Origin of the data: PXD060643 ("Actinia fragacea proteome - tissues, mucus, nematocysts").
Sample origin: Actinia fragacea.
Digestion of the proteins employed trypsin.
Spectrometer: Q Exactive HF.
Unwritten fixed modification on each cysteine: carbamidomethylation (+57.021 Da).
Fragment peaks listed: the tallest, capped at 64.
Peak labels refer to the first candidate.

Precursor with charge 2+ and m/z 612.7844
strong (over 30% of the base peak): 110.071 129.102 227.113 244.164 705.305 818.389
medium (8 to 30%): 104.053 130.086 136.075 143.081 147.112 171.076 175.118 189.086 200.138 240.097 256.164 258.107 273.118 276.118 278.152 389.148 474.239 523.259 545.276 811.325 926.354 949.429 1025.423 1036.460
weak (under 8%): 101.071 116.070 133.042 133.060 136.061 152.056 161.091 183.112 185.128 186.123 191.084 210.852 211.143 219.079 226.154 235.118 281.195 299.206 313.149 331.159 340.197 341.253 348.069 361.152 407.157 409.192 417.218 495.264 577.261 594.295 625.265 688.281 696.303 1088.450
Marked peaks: 147.11 y1+, 278.15 y2+, 409.19 y3+, 625.27 y5+, 696.30 y6+, 811.33 y7+, 926.35 y8+, 1025.42 y9+, 577.26 y10++, 200.14 b2+, 299.21 b3+, 129.10 y1-H2O+, 130.09 y1-NH3+, 183.11 b2-NH3+, 281.20 b3-H2O+, 104.05 Imm-M
Ranked matches:
1) AKVDDASEMMK [high, 99%]
Elemental formula: C49H85N13O19S2 | Monoisotopic mass: 1223.5526 Da | Bonds covered: 9 of 10 | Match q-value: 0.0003 | From protein: Histone-binding protein N1/N2-like isoform X1 (LOC116293519, A0A6P8HW04) | Protein positions: 437-447 | Observed mass: 1223.554 Da | Order not fixed by the main ion series: S7-E8